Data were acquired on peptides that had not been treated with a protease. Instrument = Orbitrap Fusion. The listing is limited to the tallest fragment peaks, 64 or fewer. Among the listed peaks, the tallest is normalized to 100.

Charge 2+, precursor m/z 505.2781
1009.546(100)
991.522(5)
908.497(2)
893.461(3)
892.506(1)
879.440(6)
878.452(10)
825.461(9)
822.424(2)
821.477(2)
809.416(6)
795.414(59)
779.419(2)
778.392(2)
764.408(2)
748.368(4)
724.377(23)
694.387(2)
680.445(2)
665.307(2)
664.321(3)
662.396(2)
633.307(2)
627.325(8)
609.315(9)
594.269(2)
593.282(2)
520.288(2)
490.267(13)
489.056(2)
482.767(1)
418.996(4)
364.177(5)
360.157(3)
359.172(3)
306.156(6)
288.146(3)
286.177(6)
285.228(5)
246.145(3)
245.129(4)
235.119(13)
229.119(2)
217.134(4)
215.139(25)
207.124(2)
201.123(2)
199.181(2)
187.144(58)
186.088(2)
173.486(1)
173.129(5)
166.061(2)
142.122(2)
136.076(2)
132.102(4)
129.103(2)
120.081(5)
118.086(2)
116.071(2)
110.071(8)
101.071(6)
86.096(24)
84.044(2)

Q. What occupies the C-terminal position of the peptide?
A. It is leucine or isoleucine (L/I).

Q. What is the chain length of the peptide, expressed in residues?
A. 9 residues.

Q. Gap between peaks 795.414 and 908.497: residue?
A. The difference is 113.083, which corresponds to leucine or isoleucine (L/I), residue mass 113.084.

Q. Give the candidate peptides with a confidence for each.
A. TLAPHPFNI, probability 0.99

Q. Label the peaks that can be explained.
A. 86.096 -> L/I immonium, 110.071 -> H immonium, 120.081 -> F immonium, 132.102 -> y1, 187.144 -> a2, 207.124 -> int PH-CO, 215.139 -> b2, 217.134 -> int PF-CO, 229.119 -> y2-NH3, 235.119 -> int PH, 245.129 -> int PF, 246.145 -> y2, 286.177 -> b3, 306.156 -> int APH, 359.172 -> int PFN, 490.267 -> y4, 520.288 -> b5, 593.282 -> int PHPFN, 627.325 -> y5, 724.377 -> y6, 764.408 -> b7, 778.392 -> y7-NH3, 795.414 -> y7, 878.452 -> b8, 908.497 -> y8, 1009.546 -> precursor

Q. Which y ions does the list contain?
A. y1, y2, y4, y5, y6, y7 and y8.

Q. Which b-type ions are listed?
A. b2, b3, b5, b7 and b8.

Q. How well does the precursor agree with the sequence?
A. Calculated m/z 505.2769 implies an error of +2.4 ppm.